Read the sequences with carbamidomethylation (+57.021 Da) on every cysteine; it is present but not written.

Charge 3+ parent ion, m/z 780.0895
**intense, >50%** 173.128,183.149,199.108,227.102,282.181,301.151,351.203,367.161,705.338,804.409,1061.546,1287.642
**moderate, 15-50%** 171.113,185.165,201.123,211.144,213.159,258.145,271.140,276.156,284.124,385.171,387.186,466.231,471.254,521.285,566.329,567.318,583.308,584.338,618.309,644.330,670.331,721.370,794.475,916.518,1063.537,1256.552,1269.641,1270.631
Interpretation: TVGNVLPLASVPEGTVVSNVEEK
Est. probability: 0.98
Modifications: none
Mass error: +1.7 ppm
Backbone bonds with an ion: 11 of 22
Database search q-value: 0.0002
Source protein: Uncharacterized protein (MMYC01_202458, A0A175WC50)
Residues: 97-119
Measured neutral mass: 2337.247 Da
Peptide ends: one end was not made by the enzyme
Marked peaks: a2 173.128; internal LP-CO 183.149; internal VL-CO 185.165; internal PE-CO 199.108; b2 201.123; internal LP 211.144; internal VL 213.159; internal PE 227.102; b3 258.145; internal VGN 271.140; y2 276.156; internal PLA 282.181; internal PEG 284.124; internal VSN 301.151; internal PEGT 385.171; y3-H2O 387.186; b5 471.254; b6-H2O 566.329; b6-NH3 567.318; internal PEGTVV 583.308; b6 584.338; y5 618.309; y12^2 644.330; y6 705.338; b8 794.475; y7 804.409; y10 1061.546; y12-H2O 1269.641; y12 1287.642

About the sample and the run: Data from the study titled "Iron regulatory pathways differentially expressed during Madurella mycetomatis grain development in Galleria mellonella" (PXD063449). Organism(s): Madurella mycetomatis. The sample: strain: MM55; material: mycelia; treatment: iron limitation; time: 7 days; medium: iron-deplete yeast nitrogen base with glucose and glutamine, pH 6.5; extract: SDS lysate, FASP tryptic digest. Proteolysis: trypsin. Instrument used: Q Exactive. Fragmentation used: HCD.